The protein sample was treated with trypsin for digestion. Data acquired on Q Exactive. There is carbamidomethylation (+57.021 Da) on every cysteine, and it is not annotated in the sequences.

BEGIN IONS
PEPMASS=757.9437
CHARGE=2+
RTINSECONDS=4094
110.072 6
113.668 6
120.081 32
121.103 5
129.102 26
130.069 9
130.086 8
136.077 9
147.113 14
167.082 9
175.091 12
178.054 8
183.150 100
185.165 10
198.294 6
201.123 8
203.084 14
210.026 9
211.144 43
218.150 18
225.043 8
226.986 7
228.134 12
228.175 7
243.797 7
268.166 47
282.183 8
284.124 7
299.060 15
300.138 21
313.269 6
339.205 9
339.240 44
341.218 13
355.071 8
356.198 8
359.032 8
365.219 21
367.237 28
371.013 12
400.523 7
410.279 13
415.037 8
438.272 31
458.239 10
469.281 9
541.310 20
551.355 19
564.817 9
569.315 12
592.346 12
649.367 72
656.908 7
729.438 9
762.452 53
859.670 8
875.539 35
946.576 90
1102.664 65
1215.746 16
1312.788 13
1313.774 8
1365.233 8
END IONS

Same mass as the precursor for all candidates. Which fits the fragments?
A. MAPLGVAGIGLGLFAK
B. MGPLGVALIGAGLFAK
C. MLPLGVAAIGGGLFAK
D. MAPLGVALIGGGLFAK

Option D.

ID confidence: 99%
Fragment assignments: 120.081 (Imm-F); 129.102 (y1-18); 130.086 (y1-17); 147.113 (y1); 175.091 (a2); 183.150 (internal PL-28); 201.123 (y2-17); 203.084 (b2); 211.144 (internal PL); 218.150 (y2); 228.134 (internal GVA); 268.166 (internal PLG); 282.183 (internal APL); 300.138 (b3); 339.205 (internal APLG); 341.218 (internal LGVA); 365.219 (y3); 367.237 (internal PLGV); 438.272 (y9^2); 551.355 (internal PLGVAL); 569.315 (b6); 592.346 (y6); 649.367 (y7); 656.908 (y14^2); 762.452 (y8); 875.539 (y9); 946.576 (y10); 1102.664 (y12); 1215.746 (y13)